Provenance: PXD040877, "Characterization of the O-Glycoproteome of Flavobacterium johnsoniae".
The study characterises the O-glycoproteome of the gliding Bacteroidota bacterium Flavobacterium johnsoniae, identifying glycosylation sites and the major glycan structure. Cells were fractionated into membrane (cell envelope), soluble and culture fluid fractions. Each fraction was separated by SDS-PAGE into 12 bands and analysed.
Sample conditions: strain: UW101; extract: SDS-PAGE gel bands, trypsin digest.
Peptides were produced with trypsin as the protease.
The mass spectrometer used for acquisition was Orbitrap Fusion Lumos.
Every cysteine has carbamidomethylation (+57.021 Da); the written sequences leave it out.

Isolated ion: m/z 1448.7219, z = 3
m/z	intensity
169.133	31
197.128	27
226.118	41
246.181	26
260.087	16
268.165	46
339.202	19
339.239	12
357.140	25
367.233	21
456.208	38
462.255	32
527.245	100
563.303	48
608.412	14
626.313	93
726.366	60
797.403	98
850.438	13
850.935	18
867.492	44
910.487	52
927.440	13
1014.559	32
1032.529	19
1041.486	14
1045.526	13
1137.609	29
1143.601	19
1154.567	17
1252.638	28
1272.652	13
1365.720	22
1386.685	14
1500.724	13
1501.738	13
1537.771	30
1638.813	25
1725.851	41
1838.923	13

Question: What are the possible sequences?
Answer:
* SGDPVAVKLFEENNKAVM[Oxidation]TSFPQLSTGDIDNIIAYTSEVK - secure, 99%

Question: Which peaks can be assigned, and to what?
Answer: 169.133 = internal PV-CO, 197.128 = internal PV, 226.118 = internal PQ, 246.181 = y(2), 260.087 = b(3), 268.165 = internal PVA, 339.202 = internal PQL, 357.140 = b(4), 367.233 = internal PVAV, 456.208 = b(5), 462.255 = y(4), 527.245 = b(6), 563.303 = y(5), 608.412 = internal PVAVKL, 626.313 = b(7), 726.366 = y(6), 797.403 = y(7), 850.438 = b(16)++, 850.935 = b(16)++ M+1, 867.492 = b(9), 910.487 = y(8), 1014.559 = b(10), 1032.529 = y(19)++, 1137.609 = y(10), 1143.601 = b(11), 1252.638 = y(11), 1272.652 = b(12), 1365.720 = y(12), 1386.685 = b(13), 1500.724 = b(14), 1501.738 = b(14) M+1, 1537.771 = y(14), 1638.813 = y(15), 1725.851 = y(16), 1838.923 = y(17)

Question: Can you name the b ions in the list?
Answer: b3, b4, b5, b6, b7, b9, b10, b11, b12, b13, b14 and b16.

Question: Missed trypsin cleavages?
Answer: 2 in total, after K8 and K15.

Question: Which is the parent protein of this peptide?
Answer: Cytochrome c, class I (Fjoh_1634, A5FJF1), residues 104 to 143.

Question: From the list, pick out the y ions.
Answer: y2, y4, y5, y6, y7, y8, y10, y11, y12, y14, y15, y16, y17 and y19.